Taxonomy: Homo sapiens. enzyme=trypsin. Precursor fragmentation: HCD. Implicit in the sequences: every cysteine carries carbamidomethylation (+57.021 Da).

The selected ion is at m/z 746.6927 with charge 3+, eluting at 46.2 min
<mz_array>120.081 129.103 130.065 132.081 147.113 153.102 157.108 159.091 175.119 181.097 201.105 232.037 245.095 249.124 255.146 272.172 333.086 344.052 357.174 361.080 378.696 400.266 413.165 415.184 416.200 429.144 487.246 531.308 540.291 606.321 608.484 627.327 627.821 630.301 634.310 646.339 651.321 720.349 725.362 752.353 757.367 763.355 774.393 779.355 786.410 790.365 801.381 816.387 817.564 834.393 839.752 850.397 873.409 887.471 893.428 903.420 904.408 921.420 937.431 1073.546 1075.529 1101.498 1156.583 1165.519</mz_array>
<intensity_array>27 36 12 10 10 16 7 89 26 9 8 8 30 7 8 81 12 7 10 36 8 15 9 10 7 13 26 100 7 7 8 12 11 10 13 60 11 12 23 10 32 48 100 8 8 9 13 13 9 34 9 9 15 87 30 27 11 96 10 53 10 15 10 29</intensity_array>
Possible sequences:
1. RMQAFEASPM[+15.9949]WLQDMKPR (confidence 0.99)
Modifications: oxidation on M10
Calculated monoisotopic mass: 2237.0544 Da
Error: +0.8 ppm
Intensity explained: 73%
Protein's organism: Homo sapiens
Stretches of unproven order: R1-Q3, P9-M10
What each peak is: imm. F (120.081), y1-H2O+ (157.108), imm. W (159.091), y1+ (175.119), PM[+15.9949] internal (245.095), y2-NH3+ (255.146), y2+ (272.172), LQD internal (357.174), y6-H2O++ (378.696), y3+ (400.266), b3+ (416.200), b4+ (487.246), y4+ (531.308), a5+ (606.321), b5+ (634.310), y5+ (646.339), prec-CH4SO+++ (725.362), y6-NH3+ (757.367), b6+ (763.355), y6+ (774.393), b7-H2O+ (816.387), b7+ (834.393), y7+ (887.471), a8+ (893.428), b8-H2O+ (903.420), b8-NH3+ (904.408), b8+ (921.420), y8+ (1073.546), b10+ (1165.519)